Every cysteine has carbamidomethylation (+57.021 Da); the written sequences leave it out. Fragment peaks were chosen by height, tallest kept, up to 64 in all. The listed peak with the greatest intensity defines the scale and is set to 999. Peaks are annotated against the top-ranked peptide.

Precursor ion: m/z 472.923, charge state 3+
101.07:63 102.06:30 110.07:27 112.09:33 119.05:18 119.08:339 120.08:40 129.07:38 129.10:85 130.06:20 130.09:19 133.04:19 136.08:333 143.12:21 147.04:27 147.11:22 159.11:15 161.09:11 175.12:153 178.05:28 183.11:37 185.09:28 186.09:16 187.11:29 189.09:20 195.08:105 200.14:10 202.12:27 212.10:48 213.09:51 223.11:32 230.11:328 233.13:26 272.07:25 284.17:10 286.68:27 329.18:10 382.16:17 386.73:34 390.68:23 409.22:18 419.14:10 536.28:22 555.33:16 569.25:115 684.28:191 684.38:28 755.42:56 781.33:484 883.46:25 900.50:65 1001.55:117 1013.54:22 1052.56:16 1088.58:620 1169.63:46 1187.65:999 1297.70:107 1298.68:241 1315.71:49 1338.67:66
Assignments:
Q immonium	101.07
E immonium	102.06
R-NH3 immonium	112.09
int. VS-CO	159.11
int. ST-CO	161.09
y1	175.12
int. VS	187.11
int. ST	189.09
a2	202.12
b2-H2O	212.10
b2-NH3	213.09
b2	230.11
y4++	286.68
b3	329.18
y6++	386.73
y9-NH3++	536.28
y4-NH3	555.33
y5-NH3	684.38
y6-NH3	755.42
y7	900.50
y8	1001.55
y9	1088.58
y10-H2O	1169.63
y10	1187.65
y11-H2O	1297.70
y11-NH3	1298.68
y11	1315.71
Peptide: TQVSTQAEQLRR
Confidence: confident
Elemental formula: C57H101N21O21; Calculated mass: 1415.7481 Da; Intensity explained: 58%; Bond coverage: 8 of 11; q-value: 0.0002; Species: Homo sapiens; Residues the ladder does not order: A7-E8, Q9-R11

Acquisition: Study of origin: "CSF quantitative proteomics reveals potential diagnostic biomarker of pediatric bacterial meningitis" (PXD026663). Sample origin: Homo sapiens. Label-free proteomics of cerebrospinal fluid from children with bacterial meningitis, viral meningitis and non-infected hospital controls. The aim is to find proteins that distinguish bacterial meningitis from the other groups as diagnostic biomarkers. Sample details: material: cerebrospinal fluid. Protease: trypsin. MS used: Q Exactive. Fragment peaks have been charge-reduced to 1+ wherever their charge could be determined.